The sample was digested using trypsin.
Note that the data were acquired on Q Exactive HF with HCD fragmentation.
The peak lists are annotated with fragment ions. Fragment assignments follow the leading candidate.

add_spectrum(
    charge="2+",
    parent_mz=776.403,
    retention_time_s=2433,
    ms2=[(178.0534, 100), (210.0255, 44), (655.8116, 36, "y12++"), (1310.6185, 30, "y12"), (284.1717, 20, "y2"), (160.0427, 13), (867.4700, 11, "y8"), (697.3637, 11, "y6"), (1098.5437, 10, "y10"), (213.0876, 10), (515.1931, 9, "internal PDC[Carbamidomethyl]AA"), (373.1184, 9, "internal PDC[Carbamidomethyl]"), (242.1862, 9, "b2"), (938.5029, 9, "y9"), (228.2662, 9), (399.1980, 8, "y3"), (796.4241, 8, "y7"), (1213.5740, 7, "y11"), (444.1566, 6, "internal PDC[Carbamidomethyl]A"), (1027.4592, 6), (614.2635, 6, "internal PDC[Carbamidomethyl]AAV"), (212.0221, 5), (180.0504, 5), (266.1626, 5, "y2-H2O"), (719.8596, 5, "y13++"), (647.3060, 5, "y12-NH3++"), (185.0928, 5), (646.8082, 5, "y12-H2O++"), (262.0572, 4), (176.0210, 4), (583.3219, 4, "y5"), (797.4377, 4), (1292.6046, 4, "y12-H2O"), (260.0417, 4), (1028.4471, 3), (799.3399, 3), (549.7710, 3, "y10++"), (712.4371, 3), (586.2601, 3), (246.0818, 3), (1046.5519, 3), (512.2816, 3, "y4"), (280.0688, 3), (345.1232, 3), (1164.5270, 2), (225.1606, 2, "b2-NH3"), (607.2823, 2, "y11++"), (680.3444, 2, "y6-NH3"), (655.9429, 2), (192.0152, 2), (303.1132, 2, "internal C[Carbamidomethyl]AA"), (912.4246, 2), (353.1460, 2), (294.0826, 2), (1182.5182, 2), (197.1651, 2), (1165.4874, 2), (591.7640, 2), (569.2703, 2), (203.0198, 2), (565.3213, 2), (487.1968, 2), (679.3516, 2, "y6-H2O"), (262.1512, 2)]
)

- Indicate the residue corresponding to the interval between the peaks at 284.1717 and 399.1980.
  A residue mass of 115.0269, that of aspartate (D), matches the observed gap of 115.0263.

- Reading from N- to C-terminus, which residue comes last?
  Lysine, written K.

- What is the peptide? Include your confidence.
  - LKPDC[Carbamidomethyl]AAVNAIDHK - 0.99